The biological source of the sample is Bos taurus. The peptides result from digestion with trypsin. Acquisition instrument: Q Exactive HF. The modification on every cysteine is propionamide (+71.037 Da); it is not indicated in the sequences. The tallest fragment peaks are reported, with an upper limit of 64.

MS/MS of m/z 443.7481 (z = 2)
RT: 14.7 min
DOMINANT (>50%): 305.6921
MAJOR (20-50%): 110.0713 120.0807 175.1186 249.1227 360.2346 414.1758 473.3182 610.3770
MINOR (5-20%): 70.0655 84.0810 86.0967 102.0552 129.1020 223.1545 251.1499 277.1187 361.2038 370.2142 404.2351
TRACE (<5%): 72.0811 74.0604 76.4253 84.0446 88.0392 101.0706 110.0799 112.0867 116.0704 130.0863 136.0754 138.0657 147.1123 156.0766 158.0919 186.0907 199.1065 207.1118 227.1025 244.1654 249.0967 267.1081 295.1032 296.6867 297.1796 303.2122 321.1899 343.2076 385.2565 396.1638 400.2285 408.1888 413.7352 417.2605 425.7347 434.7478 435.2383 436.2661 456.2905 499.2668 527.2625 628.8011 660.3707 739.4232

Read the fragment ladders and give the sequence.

The precursor sits at m/z 443.7481 with charge 2+, so the neutral mass is 885.482 Da.

y ladder, read from the C-terminal end, beginning with water plus a proton (19.018):
y1 175.1186: +156.1008 = R
y2 303.2122: +128.0936 = K
y3 360.2346: +57.0224 = G
y4 473.3182: +113.0836 = L/I
y5 610.3770: +137.0588 = H
y6 739.4232: +129.0462 = E
Taking the last y ion from MH+ leaves 147.07 = F

b ions, from the N-terminus, starting at a proton (1.007):
b2 277.1187: +276.1114 = tentatively E + F, order unknown
b3 414.1758: +137.0571 = H
b4 527.2625: +113.0867 = L/I
Step from the last b ion to MH+ less water: 341.22 = residues not identified by this step

Calculated mass 885.482 Da; matched peptide FEHIGKR. Caveat: nothing in these steps tells L from I.

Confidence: 0.99
Annotation: 305.69 -> y5(2+) | 360.23 -> y3 | 473.32 -> y4 | 110.07 -> imm. H | 175.12 -> y1 | 120.08 -> imm. F | 610.38 -> y5 | 414.18 -> b3 | 249.12 -> a2 | 370.21 -> y6(2+) | 86.10 -> imm. L/I | 361.20 -> y6-H2O(2+) | 251.15 -> internal HI | 277.12 -> b2 | 223.15 -> internal HI-CO | 84.08 -> imm. K-NH3 | 102.06 -> imm. E | 267.11 -> internal EH | 396.16 -> b3-H2O | 249.10 -> internal EH-H2O | 84.04 -> imm. E-H2O | 303.21 -> y2 | 435.24 -> precursor-NH3(2+) | 112.09 -> imm. R-NH3 | 527.26 -> b4 | 739.42 -> y6 | 297.18 -> y5-NH3(2+) | 499.27 -> a4 | 456.29 -> y4-NH3 | 158.09 -> y1-NH3 | 436.27 -> internal HIGK | 343.21 -> y3-NH3